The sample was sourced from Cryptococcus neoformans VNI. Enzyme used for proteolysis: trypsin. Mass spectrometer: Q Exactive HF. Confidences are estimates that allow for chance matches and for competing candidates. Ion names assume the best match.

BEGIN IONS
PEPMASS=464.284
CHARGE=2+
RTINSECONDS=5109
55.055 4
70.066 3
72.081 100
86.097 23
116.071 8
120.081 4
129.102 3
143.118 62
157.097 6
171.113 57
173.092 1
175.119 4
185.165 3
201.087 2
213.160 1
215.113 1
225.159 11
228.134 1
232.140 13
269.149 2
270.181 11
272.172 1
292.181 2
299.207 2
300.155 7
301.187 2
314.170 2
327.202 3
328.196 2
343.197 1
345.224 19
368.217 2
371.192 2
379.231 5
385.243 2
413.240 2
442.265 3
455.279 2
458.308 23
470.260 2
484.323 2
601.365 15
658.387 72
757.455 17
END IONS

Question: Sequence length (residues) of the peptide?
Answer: Peptide length = 9 residues.

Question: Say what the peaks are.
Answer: 72.081: V immonium | 86.097: L/I immonium | 129.102: internal VG-CO | 143.118: a2 | 157.097: internal VG | 171.113: b2 | 173.092: internal GE[Methyl]-CO | 175.119: y1 | 185.165: internal LV-CO | 201.087: internal GE[Methyl] | 213.160: internal LV | 215.113: y2-NH3 | 232.140: y2 | 270.181: b3 | 292.181: y5-H2O 2+ | 299.207: a4 | 300.155: internal VGE[Methyl] | 301.187: y5 2+ | 314.170: internal GE[Methyl]I | 327.202: b4 | 328.196: y3-NH3 | 345.224: y3 | 379.231: y7 2+ | 413.240: internal LVGE[Methyl] | 442.265: a5 | 455.279: p-H2O 2+ | 458.308: y4 | 470.260: b5 | 601.365: y5 | 658.387: y6 | 757.455: y7

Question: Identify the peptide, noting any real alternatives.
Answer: GLVGE[Methyl]IIGR
Confidence: 0.90

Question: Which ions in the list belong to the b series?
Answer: b2, b3, b4 and b5.

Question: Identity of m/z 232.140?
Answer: The m/z 232.140 peak is y2, meaning the last 2 residues (GR), charge 1+.

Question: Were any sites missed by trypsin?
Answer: None present.